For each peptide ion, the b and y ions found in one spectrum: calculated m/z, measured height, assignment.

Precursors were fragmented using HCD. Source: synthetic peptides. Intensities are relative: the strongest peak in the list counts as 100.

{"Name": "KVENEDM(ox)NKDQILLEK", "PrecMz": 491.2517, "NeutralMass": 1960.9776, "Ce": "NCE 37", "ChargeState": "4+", "peak_mz": [147.11, 228.17, 251.67, 276.16, 357.21, 389.24, 471.26, 493.80, 502.32, 600.30, 610.27, 615.41, 674.30, 715.33, 858.49, 862.36, 976.40], "RelativeIntensity": [100, 13, 9, 89, 21, 100, 13, 4, 79, 15, 23, 9, 10, 15, 10, 5, 6], "annotation": ["y1", "b2", "y4++", "y2", "b3", "y3", "b4", "y8++", "y4", "b5", "b10++", "y5", "b11++", "b6", "y7", "b7", "b8"]}

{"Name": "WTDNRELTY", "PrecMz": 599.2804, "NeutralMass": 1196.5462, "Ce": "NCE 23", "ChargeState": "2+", "peak_mz": [182.08, 283.13, 288.13, 396.21, 401.68, 403.16, 458.22, 508.74, 525.26, 673.31, 681.36, 795.40, 802.35, 910.43, 915.43, 1011.47, 1016.48], "RelativeIntensity": [64, 100, 36, 5, 2, 4, 16, 75, 1, 4, 4, 14, 11, 93, 91, 53, 45], "annotation": ["y1", "y2", "b2", "y3", "b6++", "b3", "b7++", "b8++", "y4", "b5", "y5", "y6", "b6", "y7", "b7", "y8", "b8"]}

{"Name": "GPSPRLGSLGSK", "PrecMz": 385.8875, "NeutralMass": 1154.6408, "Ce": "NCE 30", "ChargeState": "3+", "peak_mz": [147.11, 155.08, 234.14, 242.11, 291.17, 376.71, 457.77, 491.28, 501.29, 548.30, 549.82], "RelativeIntensity": [17, 20, 7, 2, 11, 2, 45, 4, 100, 2, 4], "annotation": ["y1", "b2", "y2", "b3", "y3", "b8++", "y9++", "y5", "y10++", "y6", "y11++"]}

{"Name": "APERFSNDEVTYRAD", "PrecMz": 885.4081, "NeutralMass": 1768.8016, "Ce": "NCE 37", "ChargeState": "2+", "peak_mz": [169.10, 205.08, 298.14, 361.18, 454.24, 459.21, 523.73, 524.25, 601.31, 623.79, 625.29, 724.36, 736.84, 783.37, 801.36, 818.89, 849.89, 853.41, 917.41, 968.43, 1046.45, 1082.47, 1145.52, 1169.51, 1246.57, 1316.58], "RelativeIntensity": [22, 5, 11, 14, 27, 8, 21, 21, 5, 8, 30, 38, 40, 68, 7, 16, 10, 88, 100, 20, 75, 14, 24, 43, 14, 46], "annotation": ["b2", "y2", "b3", "y3", "b4", "b8++", "b9++", "y4", "b5", "b11++", "y5", "y6", "y12++", "b13++", "y13++", "b14++", "y14++", "y7", "b8", "y8", "b9", "y9", "b10", "y10", "b11", "y11"]}

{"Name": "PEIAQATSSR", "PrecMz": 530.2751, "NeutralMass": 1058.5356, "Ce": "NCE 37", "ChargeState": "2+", "peak_mz": [175.12, 227.10, 450.23, 521.27, 649.33, 720.36, 833.45, 962.49], "RelativeIntensity": [68, 100, 15, 51, 31, 52, 38, 38], "annotation": ["y1", "b2", "y4", "y5", "y6", "y7", "y8", "y9"]}

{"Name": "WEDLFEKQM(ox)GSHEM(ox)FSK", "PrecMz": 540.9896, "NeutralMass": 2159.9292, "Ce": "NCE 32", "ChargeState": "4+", "peak_mz": [147.11, 234.14, 316.13, 329.15, 381.21, 397.68, 431.16, 441.19, 447.87, 469.71, 490.88, 539.91, 543.22, 544.24, 545.24, 577.60, 607.25, 615.94, 657.29, 658.96, 671.30, 672.28, 735.82, 794.35, 809.36, 865.90, 881.38, 923.41, 938.40], "RelativeIntensity": [89, 50, 31, 7, 27, 22, 12, 17, 22, 17, 12, 97, 27, 12, 11, 75, 31, 100, 44, 97, 73, 33, 71, 29, 89, 17, 7, 7, 15], "annotation": ["y1", "y2", "b2", "y5++", "y3", "y6++", "b3", "y7++", "y11+++", "y8++", "y12+++", "y13+++", "y9++", "b4", "b13+++", "y14+++", "y10++", "y15+++", "y5", "y16+++", "y11++", "b16+++", "y12++", "y6", "y13++", "y14++", "y7", "y15++", "y8"]}

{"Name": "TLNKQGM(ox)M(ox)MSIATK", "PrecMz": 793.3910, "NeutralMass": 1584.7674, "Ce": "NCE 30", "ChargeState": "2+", "peak_mz": [147.11, 215.14, 248.16, 319.20, 329.18, 457.28, 585.34, 629.30, 686.33, 1001.45, 1129.51], "RelativeIntensity": [56, 63, 60, 50, 24, 27, 79, 45, 89, 100, 46], "annotation": ["y1", "b2", "y2", "y3", "b3", "b4", "b5", "y11++", "y12++", "y9", "y10"]}

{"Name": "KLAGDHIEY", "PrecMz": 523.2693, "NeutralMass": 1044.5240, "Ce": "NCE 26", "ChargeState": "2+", "peak_mz": [182.08, 242.19, 311.12, 311.67, 313.22, 368.21, 432.73, 485.27, 561.27, 622.33, 676.29, 733.32, 735.41, 804.35, 864.46, 917.44], "RelativeIntensity": [8, 6, 11, 6, 1, 10, 100, 3, 3, 25, 1, 6, 36, 31, 9, 23], "annotation": ["y1", "b2", "y2", "b6++", "b3", "b7++", "b8++", "b5", "y4", "b6", "y5", "y6", "b7", "y7", "b8", "y8"]}

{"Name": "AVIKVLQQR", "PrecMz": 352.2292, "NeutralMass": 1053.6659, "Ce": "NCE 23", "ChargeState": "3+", "peak_mz": [171.11, 175.12, 272.66, 284.20, 303.18, 322.20, 386.25, 431.24, 442.79, 492.32, 511.36, 544.32, 624.44, 643.39, 771.48], "RelativeIntensity": [12, 1, 1, 1, 4, 1, 27, 7, 100, 16, 2, 15, 1, 40, 5], "annotation": ["b2", "y1", "y4++", "b3", "y2", "y5++", "y6++", "y3", "y7++", "y8++", "b5", "y4", "b6", "y5", "y6"]}

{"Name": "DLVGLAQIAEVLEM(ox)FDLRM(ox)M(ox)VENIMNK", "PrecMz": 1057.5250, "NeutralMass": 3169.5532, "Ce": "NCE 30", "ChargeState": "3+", "peak_mz": [147.11, 229.12, 261.16, 328.19, 385.21, 392.20, 498.29, 569.33, 619.32, 697.39, 810.47, 1081.01, 1181.05, 1237.59], "RelativeIntensity": [12, 100, 31, 27, 67, 9, 34, 27, 8, 23, 12, 9, 33, 20], "annotation": ["y1", "b2", "y2", "b3", "b4", "y3", "b5", "b6", "y5", "b7", "b8", "y17++", "y19++", "y20++"]}

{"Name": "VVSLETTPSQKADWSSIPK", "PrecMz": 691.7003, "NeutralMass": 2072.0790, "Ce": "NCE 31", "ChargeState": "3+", "peak_mz": [147.11, 199.14, 244.17, 286.18, 357.25, 399.26, 444.28, 516.28, 528.30, 531.31, 580.31, 623.82, 672.35, 717.39, 722.88, 773.40, 832.42, 837.92, 894.46, 903.46, 937.98, 987.51, 1031.55, 1246.64, 1343.70, 1444.74, 1545.79], "RelativeIntensity": [7, 55, 100, 16, 4, 1, 2, 1, 1, 3, 1, 2, 37, 7, 10, 18, 4, 24, 9, 6, 57, 6, 4, 2, 19, 2, 2], "annotation": ["y1", "b2", "y2", "b3", "y3", "b4", "y4", "y9++", "b5", "y5", "y10++", "y11++", "y12++", "y6", "y13++", "y14++", "y7", "y15++", "y16++", "y8", "y17++", "y18++", "y9", "y11", "y12", "y13", "y14"]}